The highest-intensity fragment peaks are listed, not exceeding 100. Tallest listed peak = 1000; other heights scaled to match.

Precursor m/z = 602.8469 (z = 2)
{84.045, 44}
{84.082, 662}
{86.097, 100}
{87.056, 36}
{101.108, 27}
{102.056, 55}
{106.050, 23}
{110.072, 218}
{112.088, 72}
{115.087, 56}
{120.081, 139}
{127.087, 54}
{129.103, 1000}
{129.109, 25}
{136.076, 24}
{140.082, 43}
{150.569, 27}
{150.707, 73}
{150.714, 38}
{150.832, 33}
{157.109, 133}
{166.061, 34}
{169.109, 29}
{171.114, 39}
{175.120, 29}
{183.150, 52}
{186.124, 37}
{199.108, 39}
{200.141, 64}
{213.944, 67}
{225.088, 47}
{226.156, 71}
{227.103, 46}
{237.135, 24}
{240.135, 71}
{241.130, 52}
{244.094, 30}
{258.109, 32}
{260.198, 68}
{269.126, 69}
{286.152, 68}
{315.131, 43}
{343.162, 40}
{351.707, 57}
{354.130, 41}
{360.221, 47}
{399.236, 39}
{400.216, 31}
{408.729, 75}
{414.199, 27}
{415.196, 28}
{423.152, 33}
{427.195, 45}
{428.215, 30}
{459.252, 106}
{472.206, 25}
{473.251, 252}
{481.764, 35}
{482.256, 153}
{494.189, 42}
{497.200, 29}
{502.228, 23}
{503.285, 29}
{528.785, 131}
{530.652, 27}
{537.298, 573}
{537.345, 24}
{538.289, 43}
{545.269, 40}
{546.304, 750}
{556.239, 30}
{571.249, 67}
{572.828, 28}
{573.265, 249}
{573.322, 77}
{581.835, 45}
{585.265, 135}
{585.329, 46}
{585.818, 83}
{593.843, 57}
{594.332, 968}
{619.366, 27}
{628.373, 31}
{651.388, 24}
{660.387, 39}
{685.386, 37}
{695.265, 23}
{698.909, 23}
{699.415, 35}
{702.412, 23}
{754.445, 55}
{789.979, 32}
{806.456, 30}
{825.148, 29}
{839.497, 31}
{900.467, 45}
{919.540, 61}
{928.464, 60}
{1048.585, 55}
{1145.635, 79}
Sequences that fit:
1. REIFRNEKL (99%)
Elemental formula: C53H89N17O15
Calculated mass: 1203.6724 Da
Precursor error: +5.7 ppm
Protein: DNA-directed RNA polymerases I and III subunit RPAC1 (POLR1C, O15160)
Neutral mass: 1203.679 Da
Fragment annotation: 594.33: p-NH3++ | 546.30: b4 | 84.08: imm(K-NH3) | 537.30: b8++ | 473.25: b7++ | 120.08: imm(F) | 528.79: b8-NH3++ | 86.10: imm(L/I) | 408.73: b6++ | 112.09: imm(R-NH3) | 269.13: b2-NH3 | 260.20: y2 | 286.15: b2 | 919.54: y7 | 928.46: b7-NH3 | 593.84: p-H2O++ | 351.71: b5++ | 1048.59: y8 | 102.06: imm(E) | 84.05: imm(E-H2O) | 399.24: b3 | 685.39: b5-NH3 | 87.06: imm(N) | 400.22: b6-NH3++ | 806.46: y6 | 503.29: y4 | 101.11: imm(K) | 702.41: b5

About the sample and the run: The biological material was derived from Homo sapiens. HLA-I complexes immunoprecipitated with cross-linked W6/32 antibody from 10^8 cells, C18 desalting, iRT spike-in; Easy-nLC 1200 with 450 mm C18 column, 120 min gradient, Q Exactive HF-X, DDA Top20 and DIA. Conditions of this sample: strain: HAP1; material: cultured cells; extract: HLA class I immunopeptides (W6/32 immunoprecipitation). The analysis was done without digesting the sample with a protease. The spectra were recorded with HCD fragmentation.